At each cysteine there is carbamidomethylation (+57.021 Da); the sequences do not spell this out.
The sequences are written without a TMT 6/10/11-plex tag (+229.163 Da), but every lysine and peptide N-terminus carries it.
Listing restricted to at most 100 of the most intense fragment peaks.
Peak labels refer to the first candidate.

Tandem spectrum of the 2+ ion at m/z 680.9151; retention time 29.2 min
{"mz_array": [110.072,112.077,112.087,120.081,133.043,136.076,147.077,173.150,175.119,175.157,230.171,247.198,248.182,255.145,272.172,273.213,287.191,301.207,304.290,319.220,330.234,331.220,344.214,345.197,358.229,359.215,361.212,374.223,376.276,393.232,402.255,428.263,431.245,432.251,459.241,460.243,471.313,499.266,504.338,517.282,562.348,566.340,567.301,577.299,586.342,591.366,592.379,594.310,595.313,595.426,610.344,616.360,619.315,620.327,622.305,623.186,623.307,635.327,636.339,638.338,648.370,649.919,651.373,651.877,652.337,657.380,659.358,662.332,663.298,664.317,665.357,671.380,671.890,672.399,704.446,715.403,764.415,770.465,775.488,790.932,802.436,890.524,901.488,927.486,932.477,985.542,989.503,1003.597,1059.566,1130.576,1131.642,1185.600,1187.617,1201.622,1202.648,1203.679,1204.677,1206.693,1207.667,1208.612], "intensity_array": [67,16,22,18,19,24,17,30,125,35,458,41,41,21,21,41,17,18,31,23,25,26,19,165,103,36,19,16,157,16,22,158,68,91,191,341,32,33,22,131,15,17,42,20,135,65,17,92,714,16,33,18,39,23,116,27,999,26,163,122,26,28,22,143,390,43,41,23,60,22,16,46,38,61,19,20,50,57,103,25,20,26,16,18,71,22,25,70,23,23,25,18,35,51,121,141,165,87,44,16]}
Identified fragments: 376.276 = y1, 504.338 = y2, 591.366 = y3, 704.446 = y4, 775.488 = y5, 890.524 = y6, 1003.597 = y7, 358.229 = b1, 471.313 = b2, 586.342 = b3, 657.380 = b4, 770.465 = b5, 985.542 = b7, 344.214 = y4-NH3²⁺, 330.234 = a1, 672.399 = prec-NH3²⁺, 230.171 = intact tag
Candidate peptides: {"QLDAISQK": "90%"}
Modifications: only the fixed ones
Elemental formula: C54[13C]8H107N13[15N]2O18
Precursor mass error: +2.1 ppm
Matched intensity: 18%
Measured neutral mass: 1359.816 Da

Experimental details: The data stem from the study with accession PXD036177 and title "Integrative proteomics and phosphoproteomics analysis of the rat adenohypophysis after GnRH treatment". The sample analysed here came from Rattus norvegicus. Protease for the digest: trypsin. Instrument: Q Exactive HF; fragmentation: HCD.